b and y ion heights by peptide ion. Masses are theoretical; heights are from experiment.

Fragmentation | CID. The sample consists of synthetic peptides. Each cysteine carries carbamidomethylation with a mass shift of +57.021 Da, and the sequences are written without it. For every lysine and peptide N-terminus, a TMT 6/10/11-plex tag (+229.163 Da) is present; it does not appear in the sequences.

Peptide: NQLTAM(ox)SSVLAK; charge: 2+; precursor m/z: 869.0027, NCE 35
(344.213, 260) [b1]
(376.276, 779) [y1]
(447.313, 799) [y2]
(472.272, 729) [b2]
(490.786, 10) [y7^2]
(526.305, 10) [y8^2]
(560.397, 919) [y3]
(585.356, 999) [b3]
(659.465, 320) [y4]
(686.403, 779) [b4]
(697.400, 20) [y11^2]
(746.497, 400) [y5]
(757.441, 689) [b5]
(833.529, 649) [y6]
(904.476, 350) [b6]
(980.565, 400) [y7]
(991.508, 150) [b7]
(1051.602, 320) [y8]
(1078.540, 170) [b8]
(1152.650, 659) [y9]
(1177.608, 430) [b9]
(1265.734, 270) [y10]
(1290.693, 549) [b10]
(1361.730, 609) [b11]
(1393.792, 150) [y11]

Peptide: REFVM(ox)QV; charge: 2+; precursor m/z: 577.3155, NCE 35
(246.145, 120) [y2]
(381.229, 280) [b4^2]
(386.271, 280) [b1]
(393.180, 280) [y3]
(454.747, 679) [b5^2]
(492.249, 80) [y4]
(515.314, 559) [b2]
(518.776, 999) [b6^2]
(639.317, 120) [y5]
(662.382, 200) [b3]
(761.451, 559) [b4]
(908.486, 320) [b5]

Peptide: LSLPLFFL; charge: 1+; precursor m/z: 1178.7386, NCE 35
(343.254, 20) [b1]
(430.286, 160) [b2]
(539.323, 10) [y4]
(543.370, 70) [b3]
(636.376, 20) [y5]
(640.423, 180) [b4]
(749.460, 80) [y6]
(753.507, 30) [b5]
(836.492, 50) [y7]
(900.576, 70) [b6]
(1047.644, 999) [b7]

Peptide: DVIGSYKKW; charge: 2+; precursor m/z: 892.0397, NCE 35
(345.197, 240) [b1]
(444.266, 190) [b2]
(541.842, 20) [y4^2]
(557.350, 170) [b3]
(562.355, 90) [y2]
(585.358, 30) [y5^2]
(611.366, 50) [b7^2]
(613.869, 80) [y6^2]
(614.371, 110) [b4]
(670.411, 90) [y7^2]
(701.403, 60) [b5]
(719.945, 999) [y8^2]
(789.995, 629) [b8^2]
(864.466, 50) [b6]
(919.613, 90) [y3]
(1082.676, 90) [y4]
(1169.708, 100) [y5]
(1221.724, 80) [b7]
(1226.730, 410) [y6]
(1339.814, 180) [y7]
(1438.882, 110) [y8]

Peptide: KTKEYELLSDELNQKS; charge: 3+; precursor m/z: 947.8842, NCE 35
(463.308, 107) [y2]
(523.370, 54) [b3^2]
(531.785, 11) [y7^2]
(575.301, 11) [y8^2]
(587.428, 311) [b1]
(587.892, 215) [b4^2]
(591.366, 75) [y3]
(669.423, 172) [b5^2]
(688.476, 97) [b2]
(705.409, 236) [y4]
(733.945, 999) [b6^2]
(790.487, 795) [b7^2]
(818.493, 247) [y5]
(834.438, 54) [y12^2]
(847.029, 547) [b8^2]
(890.545, 290) [b9^2]
(898.959, 97) [y13^2]
(1012.580, 462) [b11^2]
(1045.734, 43) [b3]
(1062.563, 161) [y7]
(1069.122, 290) [b12^2]
(1077.588, 43) [y14^2]
(1126.143, 247) [b13^2]
(1128.112, 43) [y15^2]
(1149.595, 344) [y8]
(1174.776, 21) [b4]
(1190.172, 215) [b14^2]
(1262.679, 161) [y9]
(1337.840, 21) [b5]
(1375.763, 129) [y10]
(1466.882, 32) [b6]
(1504.806, 21) [y11]
(1579.966, 21) [b7]
(1667.869, 32) [y12]
(1895.109, 21) [b10]

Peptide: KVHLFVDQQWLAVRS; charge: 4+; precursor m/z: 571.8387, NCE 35
(262.151, 30) [y2]
(273.174, 20) [y5^2]
(294.218, 10) [b1^2]
(343.752, 20) [b2^2]
(361.219, 100) [y3]
(361.908, 30) [b5^3]
(366.214, 50) [y6^2]
(394.930, 20) [b6^3]
(412.281, 30) [b3^2]
(430.243, 30) [y7^2]
(432.257, 410) [y4]
(433.273, 170) [b7^3]
(468.823, 30) [b4^2]
(475.959, 210) [b8^3]
(494.272, 10) [y8^2]
(518.645, 999) [b9^3]
(533.619, 30) [y13^3]
(542.358, 90) [b5^2]
(545.341, 799) [y5]
(551.786, 20) [y9^2]
(580.671, 649) [b10^3]
(587.428, 10) [b1]
(591.892, 60) [b6^2]
(618.366, 709) [b11^3]
(642.045, 330) [b12^3]
(649.405, 160) [b7^2]
(674.854, 70) [y11^2]
(713.435, 140) [b8^2]
(727.102, 70) [b14^3]
(731.420, 230) [y6]
(777.464, 849) [b9^2]
(859.478, 30) [y7]
(870.503, 130) [b10^2]
(987.537, 10) [y8]

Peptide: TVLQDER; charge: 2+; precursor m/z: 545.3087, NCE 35
(175.119, 80) [y1]
(304.162, 759) [y2]
(331.218, 20) [b1]
(430.286, 50) [b2]
(660.331, 10) [y5]
(671.429, 40) [b4]
(759.400, 20) [y6]
(786.456, 999) [b5]
(915.498, 50) [b6]

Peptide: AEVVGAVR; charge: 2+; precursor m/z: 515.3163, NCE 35
(175.119, 310) [y1]
(274.187, 30) [y2]
(301.207, 130) [b1]
(345.224, 20) [y3]
(402.246, 190) [y4]
(430.250, 450) [b2]
(501.314, 210) [y5]
(529.318, 280) [b3]
(600.383, 420) [y6]
(628.387, 320) [b4]
(685.408, 380) [b5]
(729.425, 300) [y7]
(756.445, 999) [b6]
(855.514, 609) [b7]